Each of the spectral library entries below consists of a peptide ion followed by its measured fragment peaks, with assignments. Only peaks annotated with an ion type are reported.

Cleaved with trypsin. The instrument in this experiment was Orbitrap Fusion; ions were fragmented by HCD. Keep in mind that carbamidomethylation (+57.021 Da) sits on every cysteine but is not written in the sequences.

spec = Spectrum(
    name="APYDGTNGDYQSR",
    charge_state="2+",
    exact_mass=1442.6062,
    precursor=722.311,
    ms2=[(1112.461,999,"y10"),(997.433,822,"y9"),(136.076,814,"immonium Y"),(1275.525,772,"y11"),(141.102,625,"a2"),(169.097,579,"b2"),(686.792,521,"y12²⁺"),(233.128,465,"int. PY-CO"),(553.274,460,"y4"),(839.365,441,"y7"),(725.321,376,"y6"),(376.150,363,"int. PYD"),(175.119,356,"y1"),(261.123,249,"int. PY"),(940.412,203,"y8"),(390.209,172,"y3"),(262.151,153,"y2"),(447.187,152,"b4"),(979.428,122,"y9-H2O"),(1095.442,118,"y10-NH3"),(1257.510,113,"y11-H2O"),(279.097,99,"int. YD"),(251.102,90,"int. YD-CO")]
)
P(correct): 0.99